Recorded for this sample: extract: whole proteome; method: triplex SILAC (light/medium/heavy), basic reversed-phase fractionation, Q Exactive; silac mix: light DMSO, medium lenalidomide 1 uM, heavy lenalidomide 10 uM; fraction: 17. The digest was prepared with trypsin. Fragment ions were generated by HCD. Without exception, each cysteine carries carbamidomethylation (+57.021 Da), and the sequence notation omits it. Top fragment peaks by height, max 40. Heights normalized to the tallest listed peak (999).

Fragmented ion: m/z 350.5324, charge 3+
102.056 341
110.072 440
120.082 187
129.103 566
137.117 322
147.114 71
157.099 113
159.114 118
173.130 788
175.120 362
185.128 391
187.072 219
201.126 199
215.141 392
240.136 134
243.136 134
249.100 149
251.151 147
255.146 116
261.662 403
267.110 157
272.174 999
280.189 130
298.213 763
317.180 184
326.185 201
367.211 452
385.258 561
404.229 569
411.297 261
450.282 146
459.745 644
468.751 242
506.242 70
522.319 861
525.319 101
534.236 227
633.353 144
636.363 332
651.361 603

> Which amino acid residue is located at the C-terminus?
R = arginine.

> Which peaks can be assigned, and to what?
y(1) at 175.120, y(2) at 272.174, y(3) at 385.258, y(4) at 522.319, y(4)++ at 261.662, y(5) at 651.361, y(5)++ at 326.185, y(7)++ at 404.229, y(8)++ at 468.751, b(2) at 243.136, y(2)-NH3 at 255.146, y(5)-H2O at 633.353, y(5)-H2O++ at 317.180, y(8)-H2O++ at 459.745, a(2) at 215.141, internal-GV-CO at 129.103, internal-GV at 157.099, internal-EG at 187.072, internal-EH-H2O at 249.100, internal-HL at 251.151, internal-EH at 267.110, imm(E) at 102.056, imm(H) at 110.072

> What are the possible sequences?
IEGVEHLPR - 0.99